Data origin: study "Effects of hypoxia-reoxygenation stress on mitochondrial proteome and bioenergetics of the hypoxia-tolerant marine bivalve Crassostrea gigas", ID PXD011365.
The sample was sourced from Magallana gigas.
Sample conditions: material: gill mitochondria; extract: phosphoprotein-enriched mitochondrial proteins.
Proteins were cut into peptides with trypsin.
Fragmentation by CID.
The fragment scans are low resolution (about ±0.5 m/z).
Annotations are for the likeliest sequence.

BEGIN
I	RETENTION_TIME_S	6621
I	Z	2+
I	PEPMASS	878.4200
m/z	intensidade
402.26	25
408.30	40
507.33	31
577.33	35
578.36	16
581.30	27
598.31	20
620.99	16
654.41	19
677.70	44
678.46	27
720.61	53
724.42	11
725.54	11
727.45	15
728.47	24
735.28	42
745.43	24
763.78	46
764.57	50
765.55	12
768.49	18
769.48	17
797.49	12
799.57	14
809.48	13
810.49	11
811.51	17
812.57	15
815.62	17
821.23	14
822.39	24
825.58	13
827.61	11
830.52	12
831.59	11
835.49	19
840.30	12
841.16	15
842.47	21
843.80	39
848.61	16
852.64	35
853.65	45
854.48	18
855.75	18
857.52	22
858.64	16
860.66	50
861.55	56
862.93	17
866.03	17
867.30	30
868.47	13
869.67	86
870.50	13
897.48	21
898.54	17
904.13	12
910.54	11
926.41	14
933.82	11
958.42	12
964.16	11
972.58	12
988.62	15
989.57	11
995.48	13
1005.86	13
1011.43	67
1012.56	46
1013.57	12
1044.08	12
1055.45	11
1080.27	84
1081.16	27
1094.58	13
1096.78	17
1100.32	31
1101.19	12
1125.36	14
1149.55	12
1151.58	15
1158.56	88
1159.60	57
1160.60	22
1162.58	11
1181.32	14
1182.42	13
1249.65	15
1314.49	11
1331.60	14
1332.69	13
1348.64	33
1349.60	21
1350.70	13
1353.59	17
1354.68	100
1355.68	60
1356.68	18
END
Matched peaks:
y_3: 408.30
y_4: 507.33
y_5: 654.41
y_6: 768.49
y_7: 897.48
y_8: 1011.43
y_9: 1158.56
y_11: 1354.68
y_13^2: 799.57
b_4: 402.26
b_6: 598.31
b_7: 745.43
b_11: 1249.65
b_12: 1348.64
b_6-17: 581.30
b_12-17: 1331.60
prec-18^2: 869.67
y_8 isotope: 1012.56
y_9 isotope: 1159.60
b_12-17 isotope: 1332.69
b_12 isotope: 1349.60
y_11 isotope: 1355.68
Assignment: TGENPVFNENFVFNK
Estimated confidence: secure
Other contenders: n/a
Calculated mass: 1754.8264 Da; Error: -0.5 ppm; Matched intensity: 34%; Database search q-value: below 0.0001; Observed mass: 1754.825 Da